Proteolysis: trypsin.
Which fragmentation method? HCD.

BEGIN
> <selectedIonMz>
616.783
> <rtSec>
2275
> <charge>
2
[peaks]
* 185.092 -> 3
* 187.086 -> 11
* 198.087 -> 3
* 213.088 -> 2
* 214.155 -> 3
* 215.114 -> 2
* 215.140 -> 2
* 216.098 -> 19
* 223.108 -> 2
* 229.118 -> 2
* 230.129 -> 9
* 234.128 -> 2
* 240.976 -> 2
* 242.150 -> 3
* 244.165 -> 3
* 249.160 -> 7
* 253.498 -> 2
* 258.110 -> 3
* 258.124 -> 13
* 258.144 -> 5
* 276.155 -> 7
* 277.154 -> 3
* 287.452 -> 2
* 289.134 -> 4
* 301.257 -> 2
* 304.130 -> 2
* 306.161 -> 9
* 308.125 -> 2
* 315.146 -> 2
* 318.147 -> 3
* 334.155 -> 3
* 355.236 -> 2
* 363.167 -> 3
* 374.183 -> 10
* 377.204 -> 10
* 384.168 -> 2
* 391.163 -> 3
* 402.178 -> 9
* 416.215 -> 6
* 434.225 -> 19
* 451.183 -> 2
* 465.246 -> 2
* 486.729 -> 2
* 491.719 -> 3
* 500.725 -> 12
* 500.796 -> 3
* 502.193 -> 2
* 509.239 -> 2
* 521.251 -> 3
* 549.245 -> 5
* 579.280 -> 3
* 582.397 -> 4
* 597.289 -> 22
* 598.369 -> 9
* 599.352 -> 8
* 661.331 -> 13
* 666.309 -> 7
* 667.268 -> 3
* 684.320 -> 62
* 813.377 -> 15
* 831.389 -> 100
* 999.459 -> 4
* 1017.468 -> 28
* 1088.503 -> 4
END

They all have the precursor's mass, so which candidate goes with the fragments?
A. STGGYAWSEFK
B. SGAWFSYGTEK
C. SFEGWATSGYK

Option B: SGAWFSYGTEK. b and y ions matched to peaks: 0 for A, 12 for B and 0 for C.

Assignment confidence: 99%
Fragment annotation: 831.389 is y7 | 684.320 is y6 | 1017.468 is y8 | 597.289 is y5 | 216.098 is b3 | 434.225 is y4 | 813.377 is y7-H2O | 258.124 is AW internal | 500.725 is y8-NH3 2+ | 374.183 is a4 | 377.204 is y3 | 230.129 is AW-CO internal | 306.161 is WF-CO internal | 402.178 is b4 | 276.155 is y2 | 666.309 is y6-H2O | 416.215 is y4-H2O | 258.144 is y2-H2O | 549.245 is b5 | 1088.503 is y9 | 999.459 is y8-H2O | 521.251 is a5 | 334.155 is WF internal | 198.087 is b3-H2O | 579.280 is y5-H2O | 509.239 is y8 2+ | 451.183 is YGTE internal | 384.168 is b4-H2O | 315.146 is GAW internal | 308.125 is SYG internal